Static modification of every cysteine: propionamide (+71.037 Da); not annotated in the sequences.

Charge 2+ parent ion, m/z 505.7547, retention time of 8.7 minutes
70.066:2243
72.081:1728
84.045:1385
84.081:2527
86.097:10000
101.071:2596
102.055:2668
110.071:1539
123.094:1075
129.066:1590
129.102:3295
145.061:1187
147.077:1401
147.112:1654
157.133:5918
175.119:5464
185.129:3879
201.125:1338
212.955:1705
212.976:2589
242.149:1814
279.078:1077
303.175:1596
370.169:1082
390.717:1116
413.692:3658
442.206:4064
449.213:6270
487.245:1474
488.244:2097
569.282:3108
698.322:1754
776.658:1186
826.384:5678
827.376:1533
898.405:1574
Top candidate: LAGAEEHQR
P(correct): 99%
Runners-up: none found
Mods: none
Chemical formula: C41H67N15O15
Calculated monoisotopic mass: 1009.4941 Da
Protein's organism: Bos taurus
Stretches of unproven order: E6-H7
Ions assigned: imm. E-H2O (84.045); imm. L/I (86.097); imm. Q (101.071); imm. E (102.055); imm. H (110.071); internal-AG (129.066); a2 (157.133); y1 (175.119); b2 (185.129); b3 (242.149); y2 (303.175); y7 2+ (413.692); y8 2+ (449.213); y4 (569.282); y5 (698.322); y7 (826.384)

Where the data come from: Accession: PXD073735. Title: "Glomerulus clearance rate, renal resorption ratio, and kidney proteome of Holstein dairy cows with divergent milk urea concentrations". Sample from Bos taurus. Conditions of this sample: strain: German Holstein; material: kidney cortex and medulla; medium: total mixed ration, 15% crude protein. Proteolysis was carried out with trypsin. The mass spectrometer was Q Exactive HF.